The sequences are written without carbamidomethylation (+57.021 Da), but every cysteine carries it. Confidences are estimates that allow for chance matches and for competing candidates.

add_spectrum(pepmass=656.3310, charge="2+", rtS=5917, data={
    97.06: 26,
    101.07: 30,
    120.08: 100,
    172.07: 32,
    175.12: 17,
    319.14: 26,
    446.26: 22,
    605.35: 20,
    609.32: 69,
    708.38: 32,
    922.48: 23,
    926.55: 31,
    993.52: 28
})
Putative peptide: NGFADVVYLDAK, 99%
Modifications: none
Chemical formula: C60H90N14O19
Theoretical neutral mass: 1310.6507 Da
Intensity explained: 73%
Bond coverage: 6 of 11
Protein: Branched-chain-amino-acid aminotransferase (CHLRE_05g245900v5, A0A2K3DS60)
Position in protein: 259-270
Species: Chlamydomonas reinhardtii
Observed mass: 1310.647 Da
Stretches of unproven order: N1-G2, D5-V6, L9-K12
Annotation:
446.26 → y4
609.32 → y5
708.38 → y6
922.48 → y8
993.52 → y9
172.07 → b2
319.14 → b3
120.08 → imm F

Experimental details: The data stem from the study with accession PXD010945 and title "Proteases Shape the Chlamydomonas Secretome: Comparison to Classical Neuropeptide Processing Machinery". Sample species: Chlamydomonas reinhardtii. Soluble secretome of mating Chlamydomonas reinhardtii gametes (plus and minus mixed) was analysed to find proteases and cleaved extracellular matrix proteins such as pherophorins. Proteins were fractionated by SDS-PAGE gel slices and identified by LC-MS/MS. Runs are replicate secretome preparations without a comparison between conditions. Conditions of this sample: material: soluble secretome of mating gametes; extract: SDS-PAGE gel slice, tryptic digest. The protease here was trypsin. Spectra from Orbitrap Fusion.